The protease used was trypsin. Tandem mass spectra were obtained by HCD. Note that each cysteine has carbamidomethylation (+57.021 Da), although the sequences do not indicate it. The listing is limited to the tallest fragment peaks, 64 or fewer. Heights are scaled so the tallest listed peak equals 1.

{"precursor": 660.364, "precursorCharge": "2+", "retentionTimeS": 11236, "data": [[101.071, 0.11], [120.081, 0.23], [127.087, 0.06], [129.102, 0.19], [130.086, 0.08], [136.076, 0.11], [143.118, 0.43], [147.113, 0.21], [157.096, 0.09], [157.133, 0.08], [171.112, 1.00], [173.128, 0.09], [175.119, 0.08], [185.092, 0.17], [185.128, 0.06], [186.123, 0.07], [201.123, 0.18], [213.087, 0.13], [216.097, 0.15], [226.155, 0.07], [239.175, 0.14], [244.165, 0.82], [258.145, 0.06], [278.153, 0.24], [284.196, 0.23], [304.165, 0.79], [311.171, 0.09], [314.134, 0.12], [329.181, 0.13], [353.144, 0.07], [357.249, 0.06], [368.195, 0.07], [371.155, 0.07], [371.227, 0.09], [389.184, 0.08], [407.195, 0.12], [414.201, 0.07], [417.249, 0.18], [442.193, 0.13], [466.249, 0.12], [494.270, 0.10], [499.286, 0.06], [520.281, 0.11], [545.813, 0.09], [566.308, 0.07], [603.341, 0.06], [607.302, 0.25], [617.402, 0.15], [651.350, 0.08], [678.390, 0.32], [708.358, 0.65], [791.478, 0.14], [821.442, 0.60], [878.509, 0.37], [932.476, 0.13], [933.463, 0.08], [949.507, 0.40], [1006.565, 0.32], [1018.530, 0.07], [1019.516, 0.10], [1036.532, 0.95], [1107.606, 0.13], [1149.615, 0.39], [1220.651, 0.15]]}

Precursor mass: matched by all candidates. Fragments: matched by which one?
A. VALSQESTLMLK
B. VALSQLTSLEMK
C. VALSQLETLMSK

Candidate B: VALSQLTSLEMK. Compare the matched b and y ions: 10 for A, 14 for B and 11 for C.

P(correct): 99%
Ions assigned:
147.113 y(1)
278.153 y(2)
407.195 y(3)
520.281 y(4)
708.358 y(6)
821.442 y(7)
949.507 y(8)
1036.532 y(9)
1149.615 y(10)
1220.651 y(11)
171.112 b(2)
284.196 b(3)
371.227 b(4)
499.286 b(5)
129.102 y(1)-H2O
130.086 y(1)-NH3
389.184 y(3)-H2O
932.476 y(8)-NH3
466.249 y(8)-H2O(2+)
1018.530 y(9)-H2O
566.308 y(10)-H2O(2+)
143.118 a(2)
157.133 int AL-CO
173.128 int LS-CO
185.128 int AL
201.123 int LS
216.097 int SQ
311.171 int LSQ-H2O
329.181 int LSQ
101.071 imm Q